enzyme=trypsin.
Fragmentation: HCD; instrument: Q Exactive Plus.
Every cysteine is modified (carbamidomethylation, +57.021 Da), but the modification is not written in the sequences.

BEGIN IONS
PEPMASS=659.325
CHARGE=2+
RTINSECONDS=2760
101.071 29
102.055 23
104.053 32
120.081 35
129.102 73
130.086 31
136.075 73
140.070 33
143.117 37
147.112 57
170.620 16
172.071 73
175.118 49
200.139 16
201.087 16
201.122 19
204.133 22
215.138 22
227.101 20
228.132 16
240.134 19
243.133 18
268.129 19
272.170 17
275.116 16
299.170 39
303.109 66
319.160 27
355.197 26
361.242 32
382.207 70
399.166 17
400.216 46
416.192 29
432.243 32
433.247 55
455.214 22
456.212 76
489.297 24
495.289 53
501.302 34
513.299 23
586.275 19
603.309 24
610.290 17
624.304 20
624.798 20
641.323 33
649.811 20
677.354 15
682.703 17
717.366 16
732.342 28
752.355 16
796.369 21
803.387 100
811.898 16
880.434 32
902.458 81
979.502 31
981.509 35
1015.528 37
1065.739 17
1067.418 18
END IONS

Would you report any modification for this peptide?
No modifications to list.

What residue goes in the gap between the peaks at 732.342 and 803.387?
For a gap of 71.045, the match is alanine (A), with residue mass 71.037.

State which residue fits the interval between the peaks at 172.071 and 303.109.
Gap of 131.038 observed, consistent with residue mass 131.040 for methionine (M).

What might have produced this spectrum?
GNMLVAEQDNVK, 99%

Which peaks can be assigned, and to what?
147.112: y1+; 603.309: y5+; 732.342: y6+; 803.387: y7+; 902.458: y8+; 1015.528: y9+; 172.071: b2+; 303.109: b3+; 416.192: b4+; 129.102: y1-H2O+; 130.086: y1-NH3+; 586.275: y5-NH3+; 399.166: b4-NH3+; 275.116: a3+; 101.071: Q immonium; 102.055: E immonium; 104.053: M immonium

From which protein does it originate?
Ribulose bisphosphate carboxylase/oxygenase activase, chloroplastic (AXG93_3242s1460, A0A176WIP6), residues 398 to 409; it is shared, with other genes numbering 1.